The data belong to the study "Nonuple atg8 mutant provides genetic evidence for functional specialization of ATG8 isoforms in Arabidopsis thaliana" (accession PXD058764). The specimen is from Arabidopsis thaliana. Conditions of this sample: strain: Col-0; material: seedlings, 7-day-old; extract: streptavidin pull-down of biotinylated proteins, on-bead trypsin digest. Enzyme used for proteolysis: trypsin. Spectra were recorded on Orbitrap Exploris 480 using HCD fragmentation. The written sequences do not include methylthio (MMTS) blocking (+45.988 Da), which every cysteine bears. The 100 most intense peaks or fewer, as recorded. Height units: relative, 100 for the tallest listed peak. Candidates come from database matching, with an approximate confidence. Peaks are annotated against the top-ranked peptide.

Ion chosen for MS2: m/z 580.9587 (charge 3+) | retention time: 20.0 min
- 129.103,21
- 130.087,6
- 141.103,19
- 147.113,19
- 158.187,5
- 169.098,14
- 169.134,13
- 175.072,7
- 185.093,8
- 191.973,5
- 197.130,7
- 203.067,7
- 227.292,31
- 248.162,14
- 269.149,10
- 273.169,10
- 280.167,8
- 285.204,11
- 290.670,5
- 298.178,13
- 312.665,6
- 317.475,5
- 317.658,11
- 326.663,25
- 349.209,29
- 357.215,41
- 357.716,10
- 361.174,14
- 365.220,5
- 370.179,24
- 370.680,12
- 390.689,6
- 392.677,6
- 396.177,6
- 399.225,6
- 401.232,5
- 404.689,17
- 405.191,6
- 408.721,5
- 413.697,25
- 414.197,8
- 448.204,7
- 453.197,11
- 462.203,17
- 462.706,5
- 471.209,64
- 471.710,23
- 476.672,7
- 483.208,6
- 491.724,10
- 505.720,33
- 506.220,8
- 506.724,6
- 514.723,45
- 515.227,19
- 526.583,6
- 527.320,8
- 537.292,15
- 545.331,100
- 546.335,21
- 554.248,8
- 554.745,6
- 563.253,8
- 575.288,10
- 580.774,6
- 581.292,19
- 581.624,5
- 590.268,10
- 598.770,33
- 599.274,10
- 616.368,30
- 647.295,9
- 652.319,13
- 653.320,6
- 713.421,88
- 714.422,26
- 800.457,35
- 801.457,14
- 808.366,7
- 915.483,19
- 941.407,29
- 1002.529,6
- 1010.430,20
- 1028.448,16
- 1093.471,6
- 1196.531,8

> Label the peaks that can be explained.
147.113 y1 +K
248.162 y2 +T
349.209 y3 +T
545.331 y5 +PV
273.169 y5 2+
616.368 y6 +A
713.421 y7 +P
357.215 y7 2+
800.457 y8 +S
915.483 y9 +D
285.204 b2 +RK
537.292 b4 +HD
269.149 b4 2+
652.319 b5 +D
326.663 b5 2+
370.179 b6 2+ +S
413.697 b7 2+ +S
941.407 b8 +D
471.209 b8 2+
1028.448 b9 +S
514.723 b9 2+
563.253 b10 2+ +P
1196.531 b11 +A
598.770 b11 2+
647.295 b12 2+ +P
129.103 y1-H2O
130.087 y1-NH3
527.320 y5-H2O
317.658 b5-H2O 2+
361.174 b6-H2O 2+
808.366 b7-H2O
404.689 b7-H2O 2+
462.203 b8-H2O 2+
1010.430 b9-H2O
505.720 b9-H2O 2+
554.248 b10-H2O 2+
141.103 PA-CO internal
169.098 PA internal
169.134 PV-CO internal
175.072 SS internal
185.093 SP internal
197.130 PV internal
203.067 DS internal
280.167 PVT-H2O internal
298.178 PVT internal
365.220 PAPV internal
399.225 PVTT internal
357.716 y7 2+ 13C
370.680 b6 2+ 13C
405.191 b7-H2O 2+ 13C
414.197 b7 2+ 13C
462.706 b8-H2O 2+ 13C
471.710 b8 2+ 13C
506.220 b9-H2O 2+ 13C
506.724 b9-H2O 2+ 13C2
515.227 b9 2+ 13C
546.335 y5 13C
554.745 b10-H2O 2+ 13C
599.274 b11 2+ 13C
653.320 b5 13C
714.422 y7 13C
801.457 y8 13C

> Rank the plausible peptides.
RKHDDSSDSPAPVTTK
ID confidence: highly likely, 90%
Next best: n/a

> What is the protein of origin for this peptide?
H/ACA ribonucleoprotein complex subunit 4 (CBF5, Q9LD90), residues 442 to 457 (not unique: other genes encoding it, 2).